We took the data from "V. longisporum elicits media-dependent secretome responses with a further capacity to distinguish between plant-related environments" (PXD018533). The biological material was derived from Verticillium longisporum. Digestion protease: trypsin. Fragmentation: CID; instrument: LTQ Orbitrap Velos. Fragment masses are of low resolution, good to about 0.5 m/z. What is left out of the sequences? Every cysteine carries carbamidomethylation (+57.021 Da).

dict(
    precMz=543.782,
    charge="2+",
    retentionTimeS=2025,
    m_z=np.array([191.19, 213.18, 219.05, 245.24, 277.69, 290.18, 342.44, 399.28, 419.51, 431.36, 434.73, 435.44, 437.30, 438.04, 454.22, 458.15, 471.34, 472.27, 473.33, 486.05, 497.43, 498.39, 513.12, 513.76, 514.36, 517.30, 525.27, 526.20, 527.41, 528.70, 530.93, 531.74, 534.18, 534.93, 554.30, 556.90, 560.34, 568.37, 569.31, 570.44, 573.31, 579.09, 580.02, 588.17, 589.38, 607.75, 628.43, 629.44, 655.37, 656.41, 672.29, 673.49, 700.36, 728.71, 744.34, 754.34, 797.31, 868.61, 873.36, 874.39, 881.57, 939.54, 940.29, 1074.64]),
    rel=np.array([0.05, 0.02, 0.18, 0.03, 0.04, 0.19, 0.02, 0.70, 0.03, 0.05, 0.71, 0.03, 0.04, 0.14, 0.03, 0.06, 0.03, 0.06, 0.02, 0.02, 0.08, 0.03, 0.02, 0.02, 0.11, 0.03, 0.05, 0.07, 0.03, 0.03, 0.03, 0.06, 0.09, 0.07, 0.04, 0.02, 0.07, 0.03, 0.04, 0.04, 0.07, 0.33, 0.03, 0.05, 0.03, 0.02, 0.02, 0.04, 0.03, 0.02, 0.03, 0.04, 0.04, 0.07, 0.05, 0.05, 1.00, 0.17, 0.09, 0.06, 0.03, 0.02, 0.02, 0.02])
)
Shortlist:
- FAAPADPLQ(+0.98)R | very likely
Mods: deamidation on Q9 | Theoretical neutral mass: 1085.5506 Da | Matched intensity: 60% | Bonds covered: 6 of 9 | Organism: Verticillium longisporum | Residues whose order the peaks leave open: P7-R10
Explained peaks:
a2: 191.19
b2: 219.05
b3: 290.18
y3-H2O or y7++: 399.28
y8++: 434.73
b5: 458.15
y4-NH3: 497.43
y4-NH3 isotope: 498.39
y4: 514.36
b6: 573.31
y5: 629.44
y6: 700.36
y7: 797.31
y8: 868.61
y9: 939.54